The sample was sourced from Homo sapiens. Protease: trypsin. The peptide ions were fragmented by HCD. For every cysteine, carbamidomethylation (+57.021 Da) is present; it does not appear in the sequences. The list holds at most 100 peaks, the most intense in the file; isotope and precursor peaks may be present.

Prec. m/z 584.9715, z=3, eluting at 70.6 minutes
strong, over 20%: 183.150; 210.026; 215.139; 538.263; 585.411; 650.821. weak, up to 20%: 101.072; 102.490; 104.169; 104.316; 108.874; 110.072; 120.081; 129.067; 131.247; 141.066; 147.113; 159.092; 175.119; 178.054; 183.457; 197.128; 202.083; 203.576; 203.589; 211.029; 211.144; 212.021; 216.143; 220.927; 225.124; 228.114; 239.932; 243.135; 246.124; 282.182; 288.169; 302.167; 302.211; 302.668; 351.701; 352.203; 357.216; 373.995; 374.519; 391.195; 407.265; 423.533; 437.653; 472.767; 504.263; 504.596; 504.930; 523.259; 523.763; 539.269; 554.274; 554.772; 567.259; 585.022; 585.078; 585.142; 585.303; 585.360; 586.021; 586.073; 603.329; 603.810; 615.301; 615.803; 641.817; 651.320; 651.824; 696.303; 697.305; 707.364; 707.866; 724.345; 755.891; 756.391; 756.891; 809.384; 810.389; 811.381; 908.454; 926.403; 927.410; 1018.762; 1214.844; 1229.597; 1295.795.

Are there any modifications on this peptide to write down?
Modifications to report: none.

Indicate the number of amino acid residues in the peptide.
16 residues in total.

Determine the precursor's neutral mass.
Result 1751.893 Da; calc: (m/z − 1.00728) × 3.

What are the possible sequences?
ELPIAPSHVIEMSSSR
Probability correct: 0.99

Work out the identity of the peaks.
110.072 -> imm(H); 175.119 -> y1; 215.139 -> a2; 216.143 -> a2 13C; 225.124 -> b2-18; 243.135 -> b2; 282.182 -> int(PIA); 472.767 -> b9^2; 504.263 -> y14^3; 504.596 -> y14^3 13C; 504.930 -> y14^3 13C2; 523.259 -> y9^2; 523.763 -> y9^2 13C; 567.259 -> y5; 603.329 -> int(PIAPSH); 615.301 -> y11^2; 615.803 -> y11^2 13C; 641.817 -> y12-18^2; 650.821 -> y12^2; 651.320 -> y12^2 13C; 651.824 -> y12^2 13C2; 696.303 -> y6; 697.305 -> y6 13C; 707.364 -> y13^2; 707.866 -> y13^2 13C; 755.891 -> y14^2; 756.391 -> y14^2 13C; 756.891 -> y14^2 13C2; 809.384 -> y7; 810.389 -> y7 13C; 908.454 -> y8; 1229.597 -> y11
Probably co-isolated: EIDSWFSER (2+, m/z 584.77): 391.195 -> y3; 538.263 -> y4; 724.345 -> y5; 811.381 -> y6; 926.403 -> y7